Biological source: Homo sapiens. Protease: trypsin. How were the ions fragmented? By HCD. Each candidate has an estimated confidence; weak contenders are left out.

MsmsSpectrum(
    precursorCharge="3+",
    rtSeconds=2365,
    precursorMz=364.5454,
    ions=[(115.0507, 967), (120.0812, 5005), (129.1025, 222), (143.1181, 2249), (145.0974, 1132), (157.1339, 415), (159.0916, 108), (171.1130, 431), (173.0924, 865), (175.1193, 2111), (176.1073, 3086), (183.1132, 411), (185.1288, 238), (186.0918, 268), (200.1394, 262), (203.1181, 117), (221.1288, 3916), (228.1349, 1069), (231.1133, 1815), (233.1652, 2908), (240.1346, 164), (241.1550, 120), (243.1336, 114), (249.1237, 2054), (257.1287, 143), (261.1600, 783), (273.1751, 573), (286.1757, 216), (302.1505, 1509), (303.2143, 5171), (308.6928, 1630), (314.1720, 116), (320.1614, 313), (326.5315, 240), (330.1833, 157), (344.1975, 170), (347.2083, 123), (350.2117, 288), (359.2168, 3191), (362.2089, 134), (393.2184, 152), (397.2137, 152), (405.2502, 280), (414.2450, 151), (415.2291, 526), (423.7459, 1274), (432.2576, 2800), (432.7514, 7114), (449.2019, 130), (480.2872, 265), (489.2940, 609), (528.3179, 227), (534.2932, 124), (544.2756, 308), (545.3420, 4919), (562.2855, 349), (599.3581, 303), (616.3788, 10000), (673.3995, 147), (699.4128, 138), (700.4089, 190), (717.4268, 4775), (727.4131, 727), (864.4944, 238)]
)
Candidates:
1) GGLFTALEKR	99%
Molecular formula: C49H82N14O14; Error: +0.8 ppm; Bonds covered: 8 of 9; Protein match: Chromodomain-helicase-DNA-binding protein 1-like (CHD1L, Q86WJ1); Observed mass: 1090.614 Da
Fragment assignments:
| m/z | ion |
|---|---|
| 115.0507 | b2 |
| 120.0812 | immonium F |
| 143.1181 | int GL-28 |
| 145.0974 | int TA-28 |
| 157.1339 | int AL-28 |
| 171.1130 | int GL |
| 173.0924 | int TA |
| 175.1193 | y1 |
| 185.1288 | int AL |
| 200.1394 | a3 |
| 221.1288 | int FT-28 |
| 228.1349 | b3 |
| 231.1133 | int FT-18 |
| 233.1652 | int LF-28 |
| 243.1336 | int LE |
| 249.1237 | int FT |
| 261.1600 | int LF |
| 273.1751 | y4^2 |
| 286.1757 | int TAL |
| 302.1505 | int FTA-18 |
| 303.2143 | y2 |
| 308.6928 | y5^2 |
| 314.1720 | int ALE |
| 320.1614 | int FTA |
| 326.5315 | y8^3 |
| 344.1975 | int LFT-18 |
| 350.2117 | y6-18^2 |
| 359.2168 | y6^2 |
| 362.2089 | int LFT |
| 414.2450 | y3-18 |
| 415.2291 | y3-17 |
| 423.7459 | y7-18^2 |
| 432.2576 | y3 |
| 432.7514 | y7^2 |
| 480.2872 | y8-18^2 |
| 489.2940 | y8^2 |
| 528.3179 | y4-17 |
| 545.3420 | y4 |
| 599.3581 | y5-17 |
| 616.3788 | y5 |
| 699.4128 | y6-18 |
| 717.4268 | y6 |
| 864.4944 | y7 |